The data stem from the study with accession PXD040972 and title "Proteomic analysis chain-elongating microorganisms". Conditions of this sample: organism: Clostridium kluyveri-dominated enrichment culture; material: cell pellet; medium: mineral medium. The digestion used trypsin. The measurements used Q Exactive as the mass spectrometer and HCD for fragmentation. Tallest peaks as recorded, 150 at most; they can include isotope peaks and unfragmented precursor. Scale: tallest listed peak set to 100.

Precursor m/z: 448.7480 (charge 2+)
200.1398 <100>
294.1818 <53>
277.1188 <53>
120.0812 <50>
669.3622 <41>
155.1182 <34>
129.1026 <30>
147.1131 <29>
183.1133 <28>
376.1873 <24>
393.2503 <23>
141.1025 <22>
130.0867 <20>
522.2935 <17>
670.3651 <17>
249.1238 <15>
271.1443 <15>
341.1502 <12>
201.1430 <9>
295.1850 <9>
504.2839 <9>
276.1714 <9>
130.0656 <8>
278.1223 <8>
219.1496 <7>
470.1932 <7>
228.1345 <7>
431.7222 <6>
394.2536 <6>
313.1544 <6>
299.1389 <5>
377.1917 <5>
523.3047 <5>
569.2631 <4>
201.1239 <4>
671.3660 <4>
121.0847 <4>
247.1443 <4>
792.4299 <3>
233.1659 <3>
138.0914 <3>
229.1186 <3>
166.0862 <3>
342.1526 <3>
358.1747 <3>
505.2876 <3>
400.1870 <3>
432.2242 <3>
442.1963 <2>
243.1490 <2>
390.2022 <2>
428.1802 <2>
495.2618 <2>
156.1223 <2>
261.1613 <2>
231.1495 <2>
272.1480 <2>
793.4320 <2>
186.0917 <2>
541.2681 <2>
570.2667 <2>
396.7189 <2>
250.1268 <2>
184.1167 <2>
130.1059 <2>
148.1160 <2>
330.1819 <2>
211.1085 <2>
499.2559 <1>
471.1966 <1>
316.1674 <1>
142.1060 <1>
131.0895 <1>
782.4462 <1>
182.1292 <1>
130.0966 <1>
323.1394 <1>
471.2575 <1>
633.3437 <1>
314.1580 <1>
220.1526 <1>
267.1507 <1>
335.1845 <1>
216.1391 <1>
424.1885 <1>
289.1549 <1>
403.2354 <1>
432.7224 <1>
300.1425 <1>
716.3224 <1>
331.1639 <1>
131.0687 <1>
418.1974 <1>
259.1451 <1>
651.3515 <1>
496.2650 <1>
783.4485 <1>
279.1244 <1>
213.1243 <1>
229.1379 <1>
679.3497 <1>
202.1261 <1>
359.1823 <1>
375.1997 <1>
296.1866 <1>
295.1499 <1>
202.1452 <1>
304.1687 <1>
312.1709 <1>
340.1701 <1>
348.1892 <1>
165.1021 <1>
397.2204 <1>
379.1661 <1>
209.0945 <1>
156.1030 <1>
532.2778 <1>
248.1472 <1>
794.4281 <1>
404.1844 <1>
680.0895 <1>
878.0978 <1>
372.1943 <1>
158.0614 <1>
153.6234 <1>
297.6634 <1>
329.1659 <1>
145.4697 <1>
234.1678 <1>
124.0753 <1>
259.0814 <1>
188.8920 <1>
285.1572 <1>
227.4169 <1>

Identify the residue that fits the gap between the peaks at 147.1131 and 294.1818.
Gap of 147.0687 observed, consistent with residue mass 147.0684 for phenylalanine (F).

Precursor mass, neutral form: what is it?
895.481 Da, where the mass equals 2 times (m/z − 1.00728).

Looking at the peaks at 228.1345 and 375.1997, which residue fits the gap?
That is a gap of 147.0652, so it matches phenylalanine (F) (residue mass 147.0684).

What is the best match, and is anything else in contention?
#1 NIFEVFK - confident, 99%

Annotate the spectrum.
120.0812 is imm. F; 121.0847 is imm. F iso1; 129.1026 is y1-H2O; 130.0867 is y1-NH3; 147.1131 is y1; 148.1160 is y1 iso1; 200.1398 is a2; 201.1239 is internal EV-CO; 201.1430 is a2 iso1; 202.1261 is internal EV-CO iso1; 202.1452 is a2 iso2; 211.1085 is b2-NH3; 219.1496 is internal VF-CO; 220.1526 is internal VF-CO iso1; 228.1345 is b2; 229.1186 is internal EV; 229.1379 is b2 iso1; 233.1659 is internal IF-CO; 234.1678 is internal IF-CO iso1; 247.1443 is internal VF; 248.1472 is internal VF iso1; 249.1238 is internal FE-CO; 250.1268 is internal FE-CO iso1; 261.1613 is internal IF; 276.1714 is y2-H2O; 277.1188 is internal FE; 278.1223 is internal FE iso1; 279.1244 is internal FE iso2; 294.1818 is y2; 295.1850 is y2 iso1; 296.1866 is y2 iso2; 335.1845 is y5^2; 358.1747 is b3-NH3; 372.1943 is internal IFE-H2O; 375.1997 is b3; 376.1873 is internal FEV; 377.1917 is internal FEV iso1; 390.2022 is internal IFE; 393.2503 is y3; 394.2536 is y3 iso1; 504.2839 is y4-H2O; 505.2876 is y4-H2O iso1; 522.2935 is y4; 651.3515 is y5-H2O; 669.3622 is y5; 670.3651 is y5 iso1; 671.3660 is y5 iso2; 782.4462 is y6; 783.4485 is y6 iso1